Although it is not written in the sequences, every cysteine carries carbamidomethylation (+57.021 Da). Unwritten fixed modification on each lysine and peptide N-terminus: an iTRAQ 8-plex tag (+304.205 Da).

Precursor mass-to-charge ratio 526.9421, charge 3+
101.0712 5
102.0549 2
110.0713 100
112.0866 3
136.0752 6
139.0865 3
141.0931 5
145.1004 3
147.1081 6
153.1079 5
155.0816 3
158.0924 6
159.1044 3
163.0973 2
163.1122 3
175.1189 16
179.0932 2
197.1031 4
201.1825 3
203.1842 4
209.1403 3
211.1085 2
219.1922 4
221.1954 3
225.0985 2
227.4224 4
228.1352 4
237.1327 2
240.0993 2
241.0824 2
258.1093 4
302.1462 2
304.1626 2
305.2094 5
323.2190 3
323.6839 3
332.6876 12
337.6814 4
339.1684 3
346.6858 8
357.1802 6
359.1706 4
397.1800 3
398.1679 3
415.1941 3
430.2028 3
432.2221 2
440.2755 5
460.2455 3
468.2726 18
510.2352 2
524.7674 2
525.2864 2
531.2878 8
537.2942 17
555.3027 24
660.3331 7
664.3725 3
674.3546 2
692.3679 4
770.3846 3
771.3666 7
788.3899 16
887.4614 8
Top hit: YSHVQEVQER (confidence 99%)
Monoisotopic mass: 1577.8105 Da | Precursor mass error: -3.8 ppm | Explained intensity: 74% | Bonds covered: 9 of 9
Peak assignments: y1 = 175.1189 | y2 = 304.1626 | y3 = 432.2221 | y4 = 531.2878 | y5 = 660.3331 | y6 = 788.3899 | y7 = 887.4614 | b1 = 468.2726 | b2 = 555.3027 | b3 = 692.3679 | b3^2 = 346.6858 | b5^2 = 460.2455 | b6^2 = 524.7674 | y1-NH3 = 158.0924 | y3-NH3 = 415.1941 | y6-H2O = 770.3846 | y6-NH3 = 771.3666 | b2-H2O = 537.2942 | b3-H2O = 674.3546 | b3-H2O^2 = 337.6814 | a1 = 440.2755 | a3 = 664.3725 | int. SH-CO = 197.1031 | int. HV-CO = 209.1403 | int. SH = 225.0985 | int. VQ = 228.1352 | int. HV = 237.1327 | int. QE-H2O = 240.0993 | int. QE = 258.1093 | imm(Q) = 101.0712 | imm(E) = 102.0549 | imm(H) = 110.0713 | imm(R-NH3) = 112.0866 | imm(Y) = 136.0752

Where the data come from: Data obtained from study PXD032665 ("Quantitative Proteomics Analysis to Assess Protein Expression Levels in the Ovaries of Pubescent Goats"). Material from Capra hircus was analysed. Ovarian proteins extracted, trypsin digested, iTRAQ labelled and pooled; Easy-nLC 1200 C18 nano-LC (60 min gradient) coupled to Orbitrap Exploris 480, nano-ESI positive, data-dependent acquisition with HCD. Sample details: strain: Anhui white goat; material: ovary; itraq mix: prepubertal and pubertal ovaries. Proteolytic enzyme: trypsin.